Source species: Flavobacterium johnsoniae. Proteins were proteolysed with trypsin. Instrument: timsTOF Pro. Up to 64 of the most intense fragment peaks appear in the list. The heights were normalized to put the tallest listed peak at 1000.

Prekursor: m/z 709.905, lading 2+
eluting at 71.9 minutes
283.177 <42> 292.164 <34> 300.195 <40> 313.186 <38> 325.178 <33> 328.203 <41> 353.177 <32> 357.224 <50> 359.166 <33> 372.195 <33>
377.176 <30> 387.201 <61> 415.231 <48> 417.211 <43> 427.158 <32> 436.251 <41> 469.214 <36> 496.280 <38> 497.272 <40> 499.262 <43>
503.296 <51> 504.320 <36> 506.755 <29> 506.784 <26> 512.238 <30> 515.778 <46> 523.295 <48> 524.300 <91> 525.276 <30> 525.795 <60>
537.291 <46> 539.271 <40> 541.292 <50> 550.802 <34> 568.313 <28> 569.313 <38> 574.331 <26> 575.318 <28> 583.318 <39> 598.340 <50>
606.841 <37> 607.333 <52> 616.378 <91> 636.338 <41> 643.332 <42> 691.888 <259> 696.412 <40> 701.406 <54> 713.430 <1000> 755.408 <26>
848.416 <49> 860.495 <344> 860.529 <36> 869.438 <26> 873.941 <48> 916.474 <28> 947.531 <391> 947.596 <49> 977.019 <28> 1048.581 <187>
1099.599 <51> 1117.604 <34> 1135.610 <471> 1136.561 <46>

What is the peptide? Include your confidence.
{"AVISTSFPLTNIR": "very high, 99%"}

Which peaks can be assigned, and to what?
int(VIS) = 300.20, y6++ = 357.22, y4 = 503.30, b6-H2O = 541.29, y10++ = 568.31, y5 = 616.38, y6-NH3 = 696.41, y6 = 713.43, y7 = 860.50, y8 = 947.53, y9 = 1048.58, y10-H2O = 1117.60, y10 = 1135.61